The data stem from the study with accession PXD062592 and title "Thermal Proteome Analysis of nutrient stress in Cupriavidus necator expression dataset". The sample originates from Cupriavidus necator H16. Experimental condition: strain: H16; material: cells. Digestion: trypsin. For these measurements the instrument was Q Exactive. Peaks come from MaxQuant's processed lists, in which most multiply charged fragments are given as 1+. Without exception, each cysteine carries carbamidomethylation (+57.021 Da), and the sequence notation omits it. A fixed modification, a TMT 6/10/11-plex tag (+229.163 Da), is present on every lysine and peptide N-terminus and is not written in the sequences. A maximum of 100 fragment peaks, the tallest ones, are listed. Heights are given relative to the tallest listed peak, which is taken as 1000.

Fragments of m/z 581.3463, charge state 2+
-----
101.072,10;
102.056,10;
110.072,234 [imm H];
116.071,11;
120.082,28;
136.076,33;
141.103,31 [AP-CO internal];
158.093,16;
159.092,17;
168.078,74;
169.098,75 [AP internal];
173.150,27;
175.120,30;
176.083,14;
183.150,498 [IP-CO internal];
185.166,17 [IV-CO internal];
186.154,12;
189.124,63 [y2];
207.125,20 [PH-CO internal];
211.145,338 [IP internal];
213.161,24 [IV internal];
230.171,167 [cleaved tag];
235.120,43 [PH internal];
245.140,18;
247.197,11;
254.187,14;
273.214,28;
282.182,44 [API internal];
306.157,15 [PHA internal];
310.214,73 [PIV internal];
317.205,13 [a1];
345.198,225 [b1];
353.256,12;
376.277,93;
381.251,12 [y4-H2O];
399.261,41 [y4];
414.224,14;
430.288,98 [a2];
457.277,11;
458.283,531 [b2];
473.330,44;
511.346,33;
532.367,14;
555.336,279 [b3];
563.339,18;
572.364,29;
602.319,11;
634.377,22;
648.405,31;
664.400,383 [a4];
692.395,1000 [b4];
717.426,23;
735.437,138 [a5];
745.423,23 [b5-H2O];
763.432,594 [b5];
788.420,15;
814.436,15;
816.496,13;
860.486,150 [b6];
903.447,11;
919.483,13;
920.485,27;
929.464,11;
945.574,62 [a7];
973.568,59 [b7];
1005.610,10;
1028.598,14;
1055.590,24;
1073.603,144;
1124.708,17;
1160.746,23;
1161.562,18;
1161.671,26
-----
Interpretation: DIPHAPIVA, probability 99%
Mods: only the fixed ones
Chemical formula: C51[13C]4H89N12[15N]O14
Calculated monoisotopic mass: 1160.6756 Da
Intensity explained: 83%
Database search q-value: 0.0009
Observed mass: 1160.678 Da
Cleavage: one end was not made by the enzyme
Stretches of unproven order: V8-A9